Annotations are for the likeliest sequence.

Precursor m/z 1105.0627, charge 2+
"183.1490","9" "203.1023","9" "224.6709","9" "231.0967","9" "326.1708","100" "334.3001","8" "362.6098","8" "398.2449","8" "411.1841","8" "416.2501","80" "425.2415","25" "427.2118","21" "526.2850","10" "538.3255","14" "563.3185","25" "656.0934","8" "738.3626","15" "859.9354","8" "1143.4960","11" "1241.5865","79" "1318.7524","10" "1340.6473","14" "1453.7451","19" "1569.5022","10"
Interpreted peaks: 326.1708 is PLD internal, 416.2501 is y4+, 1241.5865 is y11+, 563.3185 is y5+, 1453.7451 is y13+, 738.3626 is b7-H2O+, 538.3255 is PLDVL internal, 1340.6473 is y12+, 231.0967 is b2+, 203.1023 is a2+, 398.2449 is y4-H2O+, 411.1841 is b4-H2O+
ID: TETPLDVLVC[+57.0215]NAAVYFPTAK (prob. 90%)
Chemical formula: C100H157N23O31S
Error: -1.3 ppm
Explained intensity: 74%
Bond coverage: 6 of 19
Observed mass: 2208.111 Da

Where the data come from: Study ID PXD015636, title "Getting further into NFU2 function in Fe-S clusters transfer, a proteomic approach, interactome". The material is from Arabidopsis thaliana. The sample: material: aerial tissues of seedlings; time: 2 weeks old; extract: anti-GFP co-immunoprecipitation after formaldehyde crosslinking. The protease here was trypsin. Mass spectrometer: Q Exactive. Charge deconvolution was applied to those fragments whose charge was readable.